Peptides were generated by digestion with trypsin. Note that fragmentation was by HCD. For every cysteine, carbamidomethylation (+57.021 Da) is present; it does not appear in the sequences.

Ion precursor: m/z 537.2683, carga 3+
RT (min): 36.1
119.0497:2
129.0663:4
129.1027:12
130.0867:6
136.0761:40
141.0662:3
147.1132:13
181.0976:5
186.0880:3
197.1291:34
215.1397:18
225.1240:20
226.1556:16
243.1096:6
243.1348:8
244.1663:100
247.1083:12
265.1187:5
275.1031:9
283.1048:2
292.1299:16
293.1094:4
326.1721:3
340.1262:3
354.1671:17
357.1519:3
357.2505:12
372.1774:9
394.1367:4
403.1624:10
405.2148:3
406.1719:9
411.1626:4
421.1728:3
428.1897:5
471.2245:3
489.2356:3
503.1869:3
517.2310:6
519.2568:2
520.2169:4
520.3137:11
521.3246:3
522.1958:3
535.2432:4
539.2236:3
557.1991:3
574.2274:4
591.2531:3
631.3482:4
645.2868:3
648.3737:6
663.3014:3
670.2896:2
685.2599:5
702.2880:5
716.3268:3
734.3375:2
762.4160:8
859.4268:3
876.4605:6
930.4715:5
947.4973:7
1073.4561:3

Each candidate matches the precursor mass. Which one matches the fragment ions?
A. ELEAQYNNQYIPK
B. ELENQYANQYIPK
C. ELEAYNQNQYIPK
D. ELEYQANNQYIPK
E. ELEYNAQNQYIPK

Best fit: D
Count the b and y ions that match: 10 for A, 8 for B, 8 for C, 13 for D and 9 for E.

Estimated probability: 99%
Matched peaks: y1-H2O (129.10), y1-NH3 (130.09), Y immonium (136.08), y1 (147.11), internal-AN (186.09), a2 (215.14), b2-H2O (225.12), y2-H2O (226.16), internal-NQ (243.11), b2 (243.13), y2 (244.17), internal-YQ (292.13), b3-H2O (354.17), internal-NNQ (357.15), y3 (357.25), b3 (372.18), internal-EYQ-H2O (403.16), internal-QYI (405.21), internal-NQY (406.17), internal-EYQ (421.17), internal-QANN (428.19), b4-H2O (517.23), internal-NQYI (519.26), internal-NNQY (520.22), y4 (520.31), b4 (535.24), y5-NH3 (631.35), b5-H2O (645.29), y5 (648.37), b5 (663.30), b6-H2O (716.33), b6 (734.34), y6 (762.42), y7-NH3 (859.43), y7 (876.46), y8-NH3 (930.47), y8 (947.50), b9-NH3 (1073.46)